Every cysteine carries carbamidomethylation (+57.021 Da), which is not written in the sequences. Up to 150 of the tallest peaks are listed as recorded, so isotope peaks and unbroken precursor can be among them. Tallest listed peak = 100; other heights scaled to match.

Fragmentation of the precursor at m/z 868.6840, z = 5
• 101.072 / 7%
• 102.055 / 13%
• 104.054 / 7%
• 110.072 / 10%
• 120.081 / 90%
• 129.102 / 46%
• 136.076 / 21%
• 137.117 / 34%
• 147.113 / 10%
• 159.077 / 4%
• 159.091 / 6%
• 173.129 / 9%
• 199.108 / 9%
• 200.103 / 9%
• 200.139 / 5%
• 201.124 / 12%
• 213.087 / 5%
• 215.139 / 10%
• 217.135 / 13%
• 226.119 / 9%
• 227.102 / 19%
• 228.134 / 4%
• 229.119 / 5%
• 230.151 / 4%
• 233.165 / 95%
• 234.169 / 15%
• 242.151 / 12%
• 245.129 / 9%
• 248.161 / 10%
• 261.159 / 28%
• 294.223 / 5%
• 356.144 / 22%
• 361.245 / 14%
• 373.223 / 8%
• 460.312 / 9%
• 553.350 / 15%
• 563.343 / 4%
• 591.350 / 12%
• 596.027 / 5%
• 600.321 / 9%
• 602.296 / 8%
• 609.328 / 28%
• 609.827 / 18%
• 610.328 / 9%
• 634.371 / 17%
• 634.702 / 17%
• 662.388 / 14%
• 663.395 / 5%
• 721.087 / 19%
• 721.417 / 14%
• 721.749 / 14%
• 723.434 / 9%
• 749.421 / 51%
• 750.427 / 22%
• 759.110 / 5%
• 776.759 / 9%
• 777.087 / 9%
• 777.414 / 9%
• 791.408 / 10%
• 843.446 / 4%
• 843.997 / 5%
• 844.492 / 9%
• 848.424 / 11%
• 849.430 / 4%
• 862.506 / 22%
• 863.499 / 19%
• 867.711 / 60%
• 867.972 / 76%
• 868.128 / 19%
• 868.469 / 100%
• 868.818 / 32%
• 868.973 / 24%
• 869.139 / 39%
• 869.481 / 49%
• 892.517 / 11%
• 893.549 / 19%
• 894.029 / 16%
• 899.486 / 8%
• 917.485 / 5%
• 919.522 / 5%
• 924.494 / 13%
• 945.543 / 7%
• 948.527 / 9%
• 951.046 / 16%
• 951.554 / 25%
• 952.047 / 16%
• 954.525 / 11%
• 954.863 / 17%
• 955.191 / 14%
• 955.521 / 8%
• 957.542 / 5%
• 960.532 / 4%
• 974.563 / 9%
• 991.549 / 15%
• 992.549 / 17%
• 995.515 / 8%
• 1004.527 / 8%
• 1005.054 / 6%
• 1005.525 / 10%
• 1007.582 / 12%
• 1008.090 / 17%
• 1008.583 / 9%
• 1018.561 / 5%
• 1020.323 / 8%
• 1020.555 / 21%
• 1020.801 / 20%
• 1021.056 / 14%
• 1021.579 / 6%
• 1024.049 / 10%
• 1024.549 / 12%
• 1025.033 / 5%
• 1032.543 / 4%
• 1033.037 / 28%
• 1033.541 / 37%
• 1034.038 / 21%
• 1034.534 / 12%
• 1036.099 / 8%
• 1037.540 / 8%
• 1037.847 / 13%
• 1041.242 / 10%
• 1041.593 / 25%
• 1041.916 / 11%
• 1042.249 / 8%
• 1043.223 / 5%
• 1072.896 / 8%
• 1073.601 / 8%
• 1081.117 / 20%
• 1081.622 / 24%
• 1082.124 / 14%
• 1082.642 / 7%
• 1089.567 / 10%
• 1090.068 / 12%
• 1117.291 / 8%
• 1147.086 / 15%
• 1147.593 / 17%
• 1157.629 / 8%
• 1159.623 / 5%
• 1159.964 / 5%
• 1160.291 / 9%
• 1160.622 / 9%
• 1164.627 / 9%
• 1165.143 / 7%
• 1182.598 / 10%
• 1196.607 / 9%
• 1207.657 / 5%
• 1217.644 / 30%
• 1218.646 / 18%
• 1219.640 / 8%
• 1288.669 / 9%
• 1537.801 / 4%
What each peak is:
| m/z | ion |
|---|---|
| 147.113 | y1 +K |
| 248.161 | y2 +T |
| 361.245 | y3 +L |
| 460.312 | y4 +V |
| 591.350 | y5 +M |
| 662.388 | y6 +A |
| 749.421 | y7 +S |
| 862.506 | y8 +I |
| 991.549 | y9 +E |
| 1217.644 | y11 +PE |
| 609.328 | y11++ |
| 1288.669 | y12 +A |
| 1004.527 | y19++ |
| 1033.037 | y20++ +G |
| 1089.567 | y21++ +I |
| 1147.086 | y22++ +D |
| 1196.607 | y23++ +V |
| 261.159 | b2 +FL |
| 723.434 | b12++ |
| 1081.117 | b18++ |
| 721.087 | b18+++ |
| 1041.242 | b28+++ |
| 1159.623 | b31+++ +PEE |
| 129.102 | y1-H2O |
| 230.151 | y2-H2O |
| 844.492 | y8-H2O |
| 600.321 | y11-H2O++ |
| 995.515 | y19-H2O++ |
| 1024.049 | y20-H2O++ |
| 233.165 | a2 |
| 159.077 | internal-SA |
| 173.129 | internal-IS-CO |
| 199.108 | internal-PE-CO |
| 200.139 | internal-QV-CO |
| 201.124 | internal-IS |
| 215.139 | internal-LT |
| 217.135 | internal-PF-CO |
| 227.102 | internal-PE |
| 228.134 | internal-QV |
| 229.119 | internal-VE |
| 242.151 | internal-IQ |
| 245.129 | internal-PF |
| 356.144 | internal-PEE |
| 373.223 | internal-PFK |
| 101.072 | immonium Q |
| 102.055 | immonium E |
| 104.054 | immonium M |
| 120.081 | immonium F |
| 136.076 | immonium Y |
| 234.169 | a2 13C |
| 609.827 | y11++ 13C |
| 610.328 | y11++ 13C2 |
| 663.395 | y6 13C |
| 721.417 | b18+++ 13C |
| 721.749 | b18+++ 13C2 |
| 750.427 | y7 13C |
| 992.549 | y9 13C |
| 1024.549 | y20-H2O++ 13C |
| 1033.541 | y20++ 13C |
| 1034.038 | y20++ 13C2 |
| 1034.534 | y20++ 13C3 |
| 1081.622 | b18++ 13C |
| 1082.124 | b18++ 13C2 |
| 1090.068 | y21++ 13C |
| 1147.593 | y22++ 13C |
| 1159.964 | b31+++ 13C |
| 1160.291 | b31+++ 13C2 |
| 1160.622 | b31+++ 13C3 |
| 1218.646 | y11 13C |
| 1219.640 | y11 13C2 |
Top candidate: FLPFKVVEKKTKPYIQVDIGGGQTKTFAPEEISAMVLTK picked at isotope +1 [85%]; anything else [15%]
Modifications: none; Intensity explained: 50%; Cleavages seen: 18 of 38; Protein's organism: Homo sapiens

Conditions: Sample species: Homo sapiens. Sample conditions: strain: MCF-7; material: cell lysate; method: SILAC, Q Exactive; silac pair: MCF-7 vs MCF-7 control. Protein cleavage by trypsin. For these spectra the fragmentation method was HCD.